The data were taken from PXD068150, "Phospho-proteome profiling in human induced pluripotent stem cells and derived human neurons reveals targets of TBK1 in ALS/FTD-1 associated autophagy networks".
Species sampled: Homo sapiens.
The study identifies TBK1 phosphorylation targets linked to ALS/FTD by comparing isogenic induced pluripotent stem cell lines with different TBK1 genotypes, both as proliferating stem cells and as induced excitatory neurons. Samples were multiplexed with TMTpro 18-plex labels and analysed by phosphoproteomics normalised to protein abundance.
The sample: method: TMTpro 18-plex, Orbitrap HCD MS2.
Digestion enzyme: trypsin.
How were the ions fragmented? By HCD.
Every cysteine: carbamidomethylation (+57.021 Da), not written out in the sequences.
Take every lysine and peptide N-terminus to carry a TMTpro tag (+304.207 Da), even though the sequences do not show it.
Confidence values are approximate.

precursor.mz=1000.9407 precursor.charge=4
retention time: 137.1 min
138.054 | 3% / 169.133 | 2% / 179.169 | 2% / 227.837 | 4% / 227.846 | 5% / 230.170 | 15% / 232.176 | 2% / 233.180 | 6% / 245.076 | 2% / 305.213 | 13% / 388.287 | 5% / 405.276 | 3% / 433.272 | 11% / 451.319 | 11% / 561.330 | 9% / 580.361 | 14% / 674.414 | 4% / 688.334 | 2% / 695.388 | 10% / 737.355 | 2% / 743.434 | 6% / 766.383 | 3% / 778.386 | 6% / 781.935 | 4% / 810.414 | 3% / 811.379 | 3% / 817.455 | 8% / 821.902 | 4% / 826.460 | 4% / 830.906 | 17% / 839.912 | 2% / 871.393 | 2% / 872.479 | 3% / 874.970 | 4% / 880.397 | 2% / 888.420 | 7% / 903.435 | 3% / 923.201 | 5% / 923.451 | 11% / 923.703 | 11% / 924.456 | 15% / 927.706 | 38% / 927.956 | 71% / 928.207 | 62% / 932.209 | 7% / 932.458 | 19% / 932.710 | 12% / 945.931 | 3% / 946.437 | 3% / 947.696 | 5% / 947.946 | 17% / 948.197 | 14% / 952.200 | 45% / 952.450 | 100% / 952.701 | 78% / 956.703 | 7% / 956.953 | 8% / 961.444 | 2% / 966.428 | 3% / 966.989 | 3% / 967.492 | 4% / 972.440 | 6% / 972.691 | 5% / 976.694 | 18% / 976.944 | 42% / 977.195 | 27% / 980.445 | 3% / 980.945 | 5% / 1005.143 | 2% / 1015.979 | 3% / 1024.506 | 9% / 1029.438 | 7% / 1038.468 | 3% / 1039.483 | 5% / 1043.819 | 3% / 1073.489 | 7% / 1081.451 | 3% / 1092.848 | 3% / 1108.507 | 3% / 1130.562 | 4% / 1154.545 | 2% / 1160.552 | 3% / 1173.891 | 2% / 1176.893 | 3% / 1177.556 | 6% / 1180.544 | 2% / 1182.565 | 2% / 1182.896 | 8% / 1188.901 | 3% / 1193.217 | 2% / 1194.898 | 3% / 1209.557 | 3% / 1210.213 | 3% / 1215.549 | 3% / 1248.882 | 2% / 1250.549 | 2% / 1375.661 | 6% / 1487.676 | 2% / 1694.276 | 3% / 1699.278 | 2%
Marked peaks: {"451.319": "y1 +K", "580.361": "y2 +E", "695.388": "y3 +D", "810.414": "y4 +D", "924.456": "y5 +N", "1039.483": "y6 +D", "433.272": "b1 +Q", "561.330": "b2 +Q", "674.414": "b3 +L", "1108.507": "y7-98", "1375.661": "y10-98", "688.334": "y10-98^2+", "766.383": "y11-98^2+", "830.906": "y12-98^2+", "888.420": "y13-98^2+", "945.931": "y14-98^2+", "1029.438": "y15-98^2+", "743.434": "b4-98", "872.479": "b5-98", "952.450": "b5-18", "1130.562": "b7-98", "781.935": "b8-98^2+", "817.455": "b9-98^2+", "405.276": "a1", "305.213": "intact tag", "946.437": "y14-98^2+ M+1"}
Best candidate: QQLS(+79.97)EEEKANS(+79.97)DDERPVAS(+79.97)DNDDEK
Est. probability: 98%
PTMs: phosphorylation on S4, phosphorylation on S11 and phosphorylation on S19
Elemental formula: C136[13C]21H256N37[15N]6O71P3
Matched intensity: 28%
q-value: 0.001
Taxon: Homo sapiens
Order not shown by the fragments: S4-S19